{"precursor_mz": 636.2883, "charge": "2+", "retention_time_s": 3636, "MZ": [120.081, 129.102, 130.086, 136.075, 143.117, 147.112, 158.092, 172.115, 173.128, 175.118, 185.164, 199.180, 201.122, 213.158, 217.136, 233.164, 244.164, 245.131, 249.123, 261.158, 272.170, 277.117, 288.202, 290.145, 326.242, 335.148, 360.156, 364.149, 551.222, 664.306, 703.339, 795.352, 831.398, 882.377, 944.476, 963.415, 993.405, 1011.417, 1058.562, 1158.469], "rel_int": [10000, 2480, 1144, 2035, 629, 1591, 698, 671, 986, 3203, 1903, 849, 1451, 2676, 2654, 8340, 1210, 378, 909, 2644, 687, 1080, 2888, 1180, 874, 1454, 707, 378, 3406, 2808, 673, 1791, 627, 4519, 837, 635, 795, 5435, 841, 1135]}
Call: LFESMLSEC[Carbamidomethyl]R (0.99)
Precursor error: -5.1 ppm
Matched intensity: 68%
Backbone bonds with an ion: 7 of 9
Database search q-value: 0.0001
Protein's organism: Mus musculus
Stretches of unproven order: L1-F2, S7-E8
Fragment assignments: imm(F) (120.08), y1-NH3 (158.09), LS-CO internal (173.13), y1 (175.12), LS internal (201.12), ML-CO internal (217.14), a2 (233.16), ML internal (245.13), FE-CO internal (249.12), b2 (261.16), FE internal (277.12), y2 (335.15), FES internal (364.15), y4 (551.22), y5 (664.31), b6-H2O (703.34), y6 (795.35), y7 (882.38), y8-H2O (993.41), y8 (1011.42)

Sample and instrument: In terms of species, the sample is from Mus musculus. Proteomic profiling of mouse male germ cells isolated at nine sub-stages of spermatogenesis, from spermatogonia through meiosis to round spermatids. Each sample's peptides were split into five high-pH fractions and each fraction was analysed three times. enzyme=trypsin. These are HCD spectra acquired on Q Exactive HF.